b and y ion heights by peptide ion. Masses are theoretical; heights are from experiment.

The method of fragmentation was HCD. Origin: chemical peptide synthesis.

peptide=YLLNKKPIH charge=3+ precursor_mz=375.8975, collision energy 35
156.077	100	y(1)
183.610	1	y(3)++
247.658	1	y(4)++
269.161	9	y(2)
277.155	2	b(2)
311.705	3	y(5)++
316.692	3	b(5)++
366.214	49	y(3)
368.727	10	y(6)++
425.269	6	y(7)++
481.811	1	y(8)++
494.309	14	y(4)
622.404	5	y(5)
736.446	5	y(6)
849.531	1	y(7)

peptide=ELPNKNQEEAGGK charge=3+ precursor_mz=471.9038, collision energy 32
147.113	7	y(1)
204.134	7	y(2)
243.134	10	b(2)
261.156	15	y(3)
332.193	23	y(4)
461.235	18	y(5)
480.741	15	y(9)++
537.762	34	y(10)++
577.278	6	b(10)++
586.289	100	y(11)++
590.278	13	y(6)
642.831	1	y(12)++
718.337	9	y(7)
832.380	24	y(8)
960.474	13	y(9)
1074.517	5	y(10)

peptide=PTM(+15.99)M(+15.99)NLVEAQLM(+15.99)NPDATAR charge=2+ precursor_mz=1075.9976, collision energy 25
175.119	15	y(1)
246.156	13	y(2)
346.143	9	b(3)
347.204	19	y(3)
418.241	27	y(4)
493.179	11	b(4)
533.268	4	y(5)
607.221	10	b(5)
630.321	73	y(6)
720.305	35	b(6)
744.363	45	y(7)
819.374	51	b(7)
891.399	40	y(8)
948.417	32	b(8)
976.947	20	y(17)++
1004.483	43	y(9)
1019.454	21	b(9)
1027.471	5	y(18)++
1132.542	50	y(10)
1147.512	20	b(10)
1203.579	60	y(11)
1260.596	12	b(11)
1332.621	100	y(12)
1407.632	12	b(12)
1431.690	69	y(13)
1521.675	21	b(13)
1544.774	14	y(14)
1658.817	10	y(15)
1733.754	12	b(15)
1804.791	4	b(16)

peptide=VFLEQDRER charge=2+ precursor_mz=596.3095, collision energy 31
175.119	65	y(1)
247.144	100	b(2)
304.162	20	y(2)
352.178	49	y(5)++
360.228	20	b(3)
416.699	10	y(6)++
460.263	87	y(3)
473.241	38	y(7)++
489.271	9	b(4)
546.775	60	y(8)++
703.348	6	y(5)
732.356	18	b(6)
832.391	13	y(6)
888.457	11	b(7)
945.475	14	y(7)
1017.500	38	b(8)

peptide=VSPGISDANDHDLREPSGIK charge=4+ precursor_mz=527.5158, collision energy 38
147.113	85	y(1)
159.113	57	y(3)++
187.108	40	b(2)
260.197	9	y(2)
317.218	12	y(3)
341.182	10	b(4)
384.544	6	y(10)+++
404.250	5	y(4)
422.886	5	y(11)+++
450.269	60	y(8)++
454.266	6	b(5)
484.579	12	y(13)+++
501.303	35	y(5)
507.783	13	y(9)++
522.922	7	y(14)+++
551.932	11	y(15)+++
576.312	62	y(10)++
630.346	13	y(6)
633.826	22	y(11)++
656.325	11	b(7)
690.847	26	y(12)++
726.365	47	y(13)++
727.362	16	b(8)
783.879	29	y(14)++
786.447	9	y(7)
803.876	8	b(15)++
827.395	100	y(15)++
899.531	21	y(8)
912.448	22	y(17)++
1014.558	12	y(9)
1151.617	8	y(10)

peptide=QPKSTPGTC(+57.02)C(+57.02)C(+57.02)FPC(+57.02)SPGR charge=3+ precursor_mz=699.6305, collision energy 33
175.119	3	y(1)
226.119	1	b(2)
232.140	1	y(2)
329.193	13	y(3)
337.158	22	y(6)++
354.214	1	b(3)
410.692	4	y(7)++
416.225	12	y(4)
479.227	1	b(9)++
542.293	1	b(5)
559.242	2	b(10)++
576.256	11	y(5)
673.309	100	y(6)
696.367	1	b(7)
778.299	3	y(13)++
797.415	1	b(8)
820.377	21	y(7)
957.446	1	b(9)
980.408	13	y(8)
1117.476	1	b(10)
1140.438	8	y(9)
1300.469	2	y(10)

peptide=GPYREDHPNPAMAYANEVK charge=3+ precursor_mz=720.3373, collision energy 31
147.113	15	y(1)
155.081	1	b(2)
246.181	15	y(2)
318.145	1	b(3)
375.224	2	y(3)
428.191	23	b(7)++
463.226	1	y(8)++
474.246	2	b(4)
476.717	8	b(8)++
489.267	6	y(4)
533.739	90	b(9)++
547.271	19	y(10)++
560.304	9	y(5)
582.265	13	b(10)++
603.289	4	b(5)
604.292	7	y(11)++
617.784	26	b(11)++
652.819	14	y(12)++
683.304	17	b(12)++
718.315	34	b(6)
718.822	26	b(13)++
723.367	14	y(6)
794.404	20	y(7)
800.354	14	b(14)++
835.873	13	b(15)++
855.374	100	b(7)
892.894	11	b(16)++
925.445	23	y(8)
957.415	17	b(17)++
996.482	10	y(9)
1006.950	3	b(18)++
1066.470	12	b(9)
1093.535	57	y(10)
1207.578	5	y(11)
1304.630	1	y(12)

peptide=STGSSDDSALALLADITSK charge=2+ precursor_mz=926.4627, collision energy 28
147.113	5	y(1)
189.087	10	b(2)
234.145	14	y(2)
246.108	5	b(3)
333.140	12	b(4)
335.193	34	y(3)
420.173	4	b(5)
448.277	20	y(4)
535.199	7	b(6)
563.304	33	y(5)
634.341	60	y(6)
650.226	14	b(7)
737.258	7	b(8)
747.425	66	y(7)
808.296	11	b(9)
832.423	11	y(17)++
860.509	59	y(8)
921.380	12	b(10)
931.546	100	y(9)
992.417	13	b(11)
1044.630	59	y(10)
1105.501	14	b(12)
1115.667	36	y(11)
1202.699	27	y(12)
1218.585	8	b(13)
1289.622	3	b(14)
1317.726	18	y(13)
1404.649	5	b(15)
1432.753	20	y(14)
1517.733	3	b(16)
1519.785	23	y(15)
1606.817	5	y(16)
1663.839	9	y(17)

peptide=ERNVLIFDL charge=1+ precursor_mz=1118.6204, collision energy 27
286.151	3	b(2)
612.346	3	b(5)
725.430	5	b(6)
872.499	5	b(7)
987.526	100	b(8)
989.578	22	y(8)

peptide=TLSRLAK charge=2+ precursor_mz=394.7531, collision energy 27
147.113	16	y(1)
215.139	15	b(2)
218.150	4	y(2)
286.182	1	b(5)++
287.687	1	y(5)++
302.171	1	b(3)
321.700	1	b(6)++
331.234	1	y(3)
344.229	14	y(6)++
458.272	4	b(4)
487.335	2	y(4)
571.356	6	b(5)
574.367	100	y(5)
642.393	24	b(6)
687.451	14	y(6)

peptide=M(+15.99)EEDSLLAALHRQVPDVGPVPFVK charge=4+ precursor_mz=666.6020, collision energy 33
147.113	22	y(1)
197.128	6	y(3)++
246.181	13	y(2)
277.085	18	b(2)
343.715	8	y(6)++
372.226	6	y(7)++
406.128	10	b(3)
490.302	100	y(4)
521.155	5	b(4)
527.800	12	y(10)++
589.371	7	y(5)
607.965	6	b(16)+++
608.187	6	b(5)
648.379	3	y(18)+++
659.995	5	b(18)+++
686.424	27	y(6)
692.346	4	b(19)+++
715.084	4	y(20)+++
719.414	8	y(13)++
721.271	10	b(6)
743.445	42	y(7)
753.427	7	y(21)+++
755.870	6	b(13)++
787.944	28	y(14)++
796.441	7	y(22)+++
805.404	8	b(14)++
834.355	5	b(7)
839.455	5	y(23)+++
842.513	18	y(8)
844.486	16	y(15)++
880.004	24	y(16)++
911.444	5	b(16)++
915.523	33	y(17)++
957.540	9	y(9)
972.065	13	y(18)++
989.489	8	b(18)++
1054.593	33	y(10)
1072.123	4	y(20)++